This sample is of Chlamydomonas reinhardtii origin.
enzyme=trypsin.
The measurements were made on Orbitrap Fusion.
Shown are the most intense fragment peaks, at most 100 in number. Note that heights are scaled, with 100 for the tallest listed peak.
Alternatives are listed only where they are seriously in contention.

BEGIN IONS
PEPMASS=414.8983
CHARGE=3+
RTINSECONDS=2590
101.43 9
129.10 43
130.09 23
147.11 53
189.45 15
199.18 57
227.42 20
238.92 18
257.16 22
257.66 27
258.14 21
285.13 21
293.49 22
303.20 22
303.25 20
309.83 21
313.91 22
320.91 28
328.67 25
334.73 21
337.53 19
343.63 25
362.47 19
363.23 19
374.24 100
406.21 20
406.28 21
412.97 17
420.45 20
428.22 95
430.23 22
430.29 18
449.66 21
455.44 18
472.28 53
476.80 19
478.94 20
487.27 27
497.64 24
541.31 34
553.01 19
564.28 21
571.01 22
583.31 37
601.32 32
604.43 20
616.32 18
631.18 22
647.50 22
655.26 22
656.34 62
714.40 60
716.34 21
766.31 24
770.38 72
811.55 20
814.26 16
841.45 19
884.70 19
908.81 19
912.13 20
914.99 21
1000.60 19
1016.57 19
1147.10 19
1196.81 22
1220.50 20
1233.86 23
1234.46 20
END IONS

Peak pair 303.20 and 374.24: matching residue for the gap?
The distance between the peaks is 71.04, which fits the residue mass of alanine (A), 71.04.

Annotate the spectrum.
- y(1), 147.11
- y(3), 303.20
- y(4), 374.24
- b(4), 428.22
- b(5), 541.31
- b(6), 656.34
- b(6)++, 328.67
- b(7), 770.38
- y(1)-H2O, 129.10
- y(1)-NH3, 130.09

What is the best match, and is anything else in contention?
VRGDLDNVAGVK [99%]

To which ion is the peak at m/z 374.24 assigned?
For m/z 374.24, the assignment is y(4): the last 4 residues (AGVK), charge 1+.

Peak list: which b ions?
b4, b5, b6 and b7.

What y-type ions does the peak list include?
y1, y3 and y4.